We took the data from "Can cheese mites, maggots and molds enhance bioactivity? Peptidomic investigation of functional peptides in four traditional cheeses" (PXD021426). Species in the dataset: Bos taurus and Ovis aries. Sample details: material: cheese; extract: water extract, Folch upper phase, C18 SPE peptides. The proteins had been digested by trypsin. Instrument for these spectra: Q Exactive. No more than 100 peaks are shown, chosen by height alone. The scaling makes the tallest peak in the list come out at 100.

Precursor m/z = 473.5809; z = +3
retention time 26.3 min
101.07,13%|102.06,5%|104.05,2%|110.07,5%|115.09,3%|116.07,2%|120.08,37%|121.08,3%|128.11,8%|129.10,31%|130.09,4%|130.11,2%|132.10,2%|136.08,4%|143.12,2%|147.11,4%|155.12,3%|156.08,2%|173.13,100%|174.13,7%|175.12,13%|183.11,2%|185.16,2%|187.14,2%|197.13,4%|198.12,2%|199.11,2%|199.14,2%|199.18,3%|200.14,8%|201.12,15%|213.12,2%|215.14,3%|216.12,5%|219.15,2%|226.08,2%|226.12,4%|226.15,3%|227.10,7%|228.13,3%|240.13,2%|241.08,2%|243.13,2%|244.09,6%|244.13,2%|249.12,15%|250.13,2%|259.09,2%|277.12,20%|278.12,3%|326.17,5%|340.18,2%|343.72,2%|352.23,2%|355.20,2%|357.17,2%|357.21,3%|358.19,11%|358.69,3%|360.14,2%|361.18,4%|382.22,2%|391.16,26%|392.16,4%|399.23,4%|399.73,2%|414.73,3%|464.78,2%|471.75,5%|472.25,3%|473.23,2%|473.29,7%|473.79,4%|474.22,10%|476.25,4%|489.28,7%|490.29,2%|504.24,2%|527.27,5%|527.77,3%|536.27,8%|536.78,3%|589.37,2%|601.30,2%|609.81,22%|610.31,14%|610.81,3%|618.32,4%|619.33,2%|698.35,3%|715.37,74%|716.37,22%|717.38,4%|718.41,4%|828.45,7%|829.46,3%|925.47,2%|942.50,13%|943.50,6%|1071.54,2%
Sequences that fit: {"TVFENLPEKADR": "secure"}
Modifications: none; Chemical formula: C62H99N17O21; Error: +0.5 ppm; Matched intensity: 74%; Bond coverage: 9 of 11; Measured neutral mass: 1417.721 Da
Annotated peaks: [(102.06, "imm E"), (120.08, "imm F"), (121.08, "imm F isotope"), (173.13, "a2"), (174.13, "a2 isotope"), (175.12, "y1"), (183.11, "b2-H2O"), (199.11, "int PE-CO"), (200.14, "int KA"), (201.12, "b2"), (226.08, "int EN-H2O"), (227.10, "int PE"), (228.13, "int NL"), (244.09, "int EN"), (249.12, "int FE-CO"), (250.13, "int FE-CO isotope"), (277.12, "int FE"), (278.12, "int FE isotope"), (340.18, "int LPE"), (355.20, "int PEK"), (357.17, "int ENL"), (358.19, "y6 2+"), (358.69, "y6 2+ isotope"), (361.18, "y3"), (391.16, "int FEN"), (392.16, "int FEN isotope"), (414.73, "y7 2+"), (471.75, "y8 2+"), (472.25, "y8 2+ isotope"), (489.28, "y4"), (504.24, "int FENL"), (527.27, "y9-H2O 2+"), (527.77, "y9-H2O 2+ isotope"), (536.27, "y9 2+"), (536.78, "y9 2+ isotope"), (601.30, "y5-NH3"), (609.81, "y10 2+"), (610.31, "y10 2+ isotope"), (610.81, "y10 2+ 2nd isotope"), (618.32, "y5"), (698.35, "y6-NH3"), (715.37, "y6"), (716.37, "y6 isotope"), (717.38, "y6 2nd isotope"), (828.45, "y7"), (829.46, "y7 isotope"), (925.47, "y8-NH3"), (942.50, "y8"), (943.50, "y8 isotope"), (1071.54, "y9")]